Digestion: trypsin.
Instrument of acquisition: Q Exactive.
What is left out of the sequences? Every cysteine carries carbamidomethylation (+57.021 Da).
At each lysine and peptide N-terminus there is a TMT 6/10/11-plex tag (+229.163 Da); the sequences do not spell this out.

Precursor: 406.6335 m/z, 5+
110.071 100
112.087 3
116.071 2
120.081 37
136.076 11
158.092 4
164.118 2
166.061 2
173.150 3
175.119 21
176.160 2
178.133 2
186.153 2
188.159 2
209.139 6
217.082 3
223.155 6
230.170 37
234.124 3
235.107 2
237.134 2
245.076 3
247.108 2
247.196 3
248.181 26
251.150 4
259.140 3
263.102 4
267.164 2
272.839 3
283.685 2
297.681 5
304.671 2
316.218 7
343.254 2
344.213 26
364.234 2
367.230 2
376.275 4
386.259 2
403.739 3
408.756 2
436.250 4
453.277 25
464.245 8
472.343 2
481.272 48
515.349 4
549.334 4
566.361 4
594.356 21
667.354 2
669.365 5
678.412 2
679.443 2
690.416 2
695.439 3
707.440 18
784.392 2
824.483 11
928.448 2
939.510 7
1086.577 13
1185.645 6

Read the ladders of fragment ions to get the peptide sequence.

The neutral mass calculated from the precursor m/z 406.6335 and charge 5+ is 2028.131 Da.

y series | from C-terminus | start H2O + H+ (19.018):
y1 175.119: +156.101 = R
y3 695.439: +520.320 = possibly K(+229.16) + Y (order not shown)
y4 824.483: +129.044 = E
y5 939.510: +115.027 = D
y6 1086.577: +147.067 = F
y7 1185.645: +99.068 = V
From the final y ion to the whole peptide (MH+): 843.49 = a gap, not read here

Take a proton (1.007) as the start and read the b series from the N-terminus:
b1 344.213: +343.206 = N with the terminal +229.16
b2 481.272: +137.059 = H
b3 594.356: +113.084 = L/I
b4 707.440: +113.084 = L/I

Given the precursor mass, the b ion at 707.440 and the y ion at 1185.645 break bonds that are 137.06 apart: H

What the steps support is NHLLHVFDE{520.320}R; they leave the rest open. Leu and Ile weigh the same, so both are written L.

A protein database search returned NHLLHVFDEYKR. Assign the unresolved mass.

520.320: YK(+229.16), 520.321 by calculation
The peptide's calculated mass is 2028.131 Da.

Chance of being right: 99%
Peaks accounted for:
175.119  y1
695.439  y3
824.483  y4
939.510  y5
1086.577  y6
1185.645  y7
344.213  b1
481.272  b2
594.356  b3
297.681  b3++
707.440  b4
158.092  y1-NH3
515.349  y2-NH3
678.412  y3-NH3
403.739  y4-H2O++
464.245  b2-NH3
690.416  b4-NH3
316.218  a1
453.277  a2
566.361  a3
679.443  a4
209.139  internal HV-CO
217.082  internal DE-CO
223.155  internal HL-CO
235.107  internal FD-CO
237.134  internal HV
245.076  internal DE
251.150  internal HL
263.102  internal FD
364.234  internal HLL
110.071  imm(H)
112.087  imm(R-NH3)
120.081  imm(F)
136.076  imm(Y)
230.170  intact tag